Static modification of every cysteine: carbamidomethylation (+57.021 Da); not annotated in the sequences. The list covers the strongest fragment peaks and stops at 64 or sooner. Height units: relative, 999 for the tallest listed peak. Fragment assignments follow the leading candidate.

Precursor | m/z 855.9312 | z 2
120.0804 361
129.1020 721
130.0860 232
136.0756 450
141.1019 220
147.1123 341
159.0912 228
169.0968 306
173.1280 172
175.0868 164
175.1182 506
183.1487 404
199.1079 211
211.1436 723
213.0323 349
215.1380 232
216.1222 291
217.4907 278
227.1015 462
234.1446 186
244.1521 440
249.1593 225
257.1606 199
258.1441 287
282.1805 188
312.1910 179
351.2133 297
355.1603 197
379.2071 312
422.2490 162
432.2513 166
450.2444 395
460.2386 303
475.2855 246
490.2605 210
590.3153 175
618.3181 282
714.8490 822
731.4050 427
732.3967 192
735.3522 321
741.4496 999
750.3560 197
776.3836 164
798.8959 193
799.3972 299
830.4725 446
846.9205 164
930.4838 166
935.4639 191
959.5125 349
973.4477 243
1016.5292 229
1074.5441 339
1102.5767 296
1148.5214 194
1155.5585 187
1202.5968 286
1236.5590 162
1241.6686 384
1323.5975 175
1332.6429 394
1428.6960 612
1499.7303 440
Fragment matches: 129.10 is y(1)-H2O, 130.09 is y(1)-NH3, 147.11 is y(1), 159.09 is Imm-W, 257.16 is y(2)-H2O, 258.14 is y(2)-NH3, 351.21 is a(4), 379.21 is b(4), 422.25 is a(5), 450.24 is b(5), 475.29 is y(4), 590.32 is y(5), 735.35 is y(12)^2+, 776.38 is y(6), 846.92 is p-H2O^2+, 935.46 is b(9), 1148.52 is y(9), 1236.56 is b(11), 1323.60 is b(12), 1332.64 is y(11)
Hits:
#1 AGLHALDQEWDSLQK (0.90)
Modifications: none
Elemental formula: C75H115N21O25
Explained intensity: 27%
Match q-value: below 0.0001
Protein's organism: Danio rerio
Neutral mass: 1709.848 Da
Order not shown by the fragments: A1-L3, D7-E9, L13-Q14
Likely interfering peptide: IPAPEQDEVLQSIDR, charge 2, m/z 855.44; its peaks: 175.12 is y(1), 211.14 is b(2), 282.18 is b(3), 490.26 is y(4), 618.32 is y(5), 731.41 is y(6), 830.47 is y(7), 959.51 is y(8), 1074.54 is y(9), 1202.60 is y(10), 1428.70 is y(12), 1499.73 is y(13)

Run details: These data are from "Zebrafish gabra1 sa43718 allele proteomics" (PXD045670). Biological source: Danio rerio. Recorded for this sample: material: whole brain homogenate. The protease here was trypsin. The data come from Q Exactive.